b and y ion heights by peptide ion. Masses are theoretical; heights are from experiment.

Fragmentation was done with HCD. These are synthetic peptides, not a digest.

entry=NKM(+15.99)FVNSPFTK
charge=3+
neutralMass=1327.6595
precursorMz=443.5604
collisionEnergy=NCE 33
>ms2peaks
147.1128:3101 y1
195.5939:400 b3++
243.1452:3301 b2
246.6445:2000 y4++
248.1605:5698 y2
269.1281:200 b4++
290.1605:400 y5++
347.1819:400 y6++
390.1806:2400 b3
395.2289:3101 y3
492.2816:10000 y4
537.2490:7402 b4
541.2604:100 b9++
579.3137:3401 y5
591.7842:200 b10++
607.8156:200 y10++
636.3174:1100 b5
693.3566:6099 y6
750.3604:200 b6
792.4250:200 y7
939.4935:200 y8
//

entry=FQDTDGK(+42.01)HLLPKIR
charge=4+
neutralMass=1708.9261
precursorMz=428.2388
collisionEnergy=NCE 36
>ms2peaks
175.1190:1899 y1
257.1790:1801 y4++
276.1343:800 b2
288.2030:1300 y2
313.7210:100 y5++
391.1612:200 b3
416.2980:1400 y3
438.7925:2500 y7++
513.3508:10000 y4
523.8453:400 y8++
552.3560:1100 y9++
609.8695:1400 y10++
626.4348:3899 y5
660.3933:600 y11++
739.5189:3899 y6
876.5778:2000 y7
//

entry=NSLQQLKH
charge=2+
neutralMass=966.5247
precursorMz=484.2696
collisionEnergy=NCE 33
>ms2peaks
156.0768:10000 y1
202.0822:2200 b2
284.1717:900 y2
315.1663:800 b3
383.7321:700 y6++
397.2558:500 y3
427.2481:900 y7++
525.3143:700 y4
653.3729:1200 y5
766.4570:1400 y6
//

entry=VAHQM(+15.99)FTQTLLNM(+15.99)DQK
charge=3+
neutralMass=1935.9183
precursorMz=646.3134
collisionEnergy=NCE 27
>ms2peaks
147.1128:600 y1
171.1128:200 b2
275.1714:900 y2
292.1365:200 b5++
308.1717:400 b3
326.1420:200 y5++
365.6707:300 b6++
382.6840:900 y6++
390.1983:600 y3
416.1945:1400 b7++
436.2303:400 b4
439.2260:800 y7++
480.2238:1200 b8++
489.7499:500 y8++
530.7477:4099 b9++
537.2337:1000 y4
553.7792:100 y9++
583.2657:900 b5
587.2897:1300 b10++
604.3030:100 y10++
643.8317:200 b11++
651.2767:7402 y5
730.3341:1400 b6
764.3607:10000 y6
774.3709:200 b13++
815.3842:100 y13++
831.3818:1600 b7
877.4448:3000 y7
959.4404:1500 b8
978.4924:3101 y8
1060.4880:1801 b9
1106.5510:500 y9
1173.5721:700 b10
1286.6561:200 b11
//